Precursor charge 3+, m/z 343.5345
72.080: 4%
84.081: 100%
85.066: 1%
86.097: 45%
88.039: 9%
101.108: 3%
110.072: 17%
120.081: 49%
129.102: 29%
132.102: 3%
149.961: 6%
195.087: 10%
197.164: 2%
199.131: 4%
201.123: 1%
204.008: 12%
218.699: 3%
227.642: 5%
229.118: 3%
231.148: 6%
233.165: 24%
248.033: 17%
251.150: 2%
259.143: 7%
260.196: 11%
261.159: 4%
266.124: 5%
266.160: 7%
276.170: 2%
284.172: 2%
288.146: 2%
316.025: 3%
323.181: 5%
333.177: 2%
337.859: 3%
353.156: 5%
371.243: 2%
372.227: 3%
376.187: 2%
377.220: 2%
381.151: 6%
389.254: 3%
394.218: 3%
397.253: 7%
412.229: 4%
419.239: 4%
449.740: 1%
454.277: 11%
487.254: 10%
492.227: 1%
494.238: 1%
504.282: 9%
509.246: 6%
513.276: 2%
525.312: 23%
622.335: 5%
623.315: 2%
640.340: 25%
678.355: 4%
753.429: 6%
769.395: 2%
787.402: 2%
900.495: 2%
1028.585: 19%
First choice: KFLDAGHKL
Chance of being right: 99%
Monoisotopic mass: 1027.5815 Da
Mass error: +0.2 ppm
Explained intensity: 79%
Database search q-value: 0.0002
Species: Homo sapiens
Observed mass: 1027.582 Da
Ions assigned: 132.102 = y1+, 260.196 = y2+, 397.253 = y3+, 199.131 = y3++, 454.277 = y4+, 227.642 = y4++, 525.312 = y5+, 640.340 = y6+, 753.429 = y7+, 377.220 = y7++, 900.495 = y8+, 276.170 = b2+, 389.254 = b3+, 504.282 = b4+, 769.395 = b7+, 622.335 = y6-H2O+, 623.315 = y6-NH3+, 259.143 = b2-NH3+, 371.243 = b3-H2O+, 372.227 = b3-NH3+, 487.254 = b4-NH3+, 101.108 = a1+, 337.859 = parent-NH3+++, 1028.585 = parent+, 195.087 = internal-GH, 201.123 = internal-LD-CO, 229.118 = internal-LD, 233.165 = internal-FL-CO, 261.159 = internal-FL, 266.124 = internal-AGH, 266.160 = internal-HK, 323.181 = internal-GHK, 376.187 = internal-FLD, 381.151 = internal-DAGH, 394.218 = internal-AGHK, 84.081 = imm(K-NH3), 86.097 = imm(L/I), 88.039 = imm(D), 110.072 = imm(H), 120.081 = imm(F)

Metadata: The biological source of the sample is Homo sapiens. Conditions of this sample: extract: MHC class I immunoprecipitated peptides. Digestion protocol: none (no protease). MS instrument: orbitrap.